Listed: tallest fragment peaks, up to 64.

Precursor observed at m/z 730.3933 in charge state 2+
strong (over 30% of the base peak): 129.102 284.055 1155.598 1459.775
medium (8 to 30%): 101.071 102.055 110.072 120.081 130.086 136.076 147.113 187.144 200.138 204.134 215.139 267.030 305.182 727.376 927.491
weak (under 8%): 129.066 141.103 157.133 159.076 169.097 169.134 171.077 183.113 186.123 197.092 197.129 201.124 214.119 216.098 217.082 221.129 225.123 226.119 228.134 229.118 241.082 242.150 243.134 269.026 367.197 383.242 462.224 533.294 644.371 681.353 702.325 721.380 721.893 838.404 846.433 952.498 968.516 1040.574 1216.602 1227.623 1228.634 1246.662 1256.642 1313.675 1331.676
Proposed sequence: VNDTIRIDLDTGK (99%)
Modified residues: none | Calculated monoisotopic mass: 1458.7678 Da | Matched intensity: 50% | Bonds covered: 6 of 12 | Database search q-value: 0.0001 | Precursor neutral mass: 1458.772 Da
Peaks accounted for: y1 (147.11), y2 (204.13), y3 (305.18), y5 (533.29), y11 (1246.66), b2 (214.12), b8 (927.49), b9 (1040.57), b10 (1155.60), b11 (1256.64), b12 (1313.68), y1-H2O (129.10), y1-NH3 (130.09), b2-NH3 (197.09), a2 (186.12), prec-H2O++ (721.38), prec (1459.78)

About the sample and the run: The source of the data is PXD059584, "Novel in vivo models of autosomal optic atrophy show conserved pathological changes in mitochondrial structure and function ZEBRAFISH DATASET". Species of origin: Danio rerio. Conditions of this sample: material: larval heads. Peptides were generated by digestion with trypsin. Which instrument? Q Exactive. Fragments with a clear isotope pattern were recalculated as singly charged ions.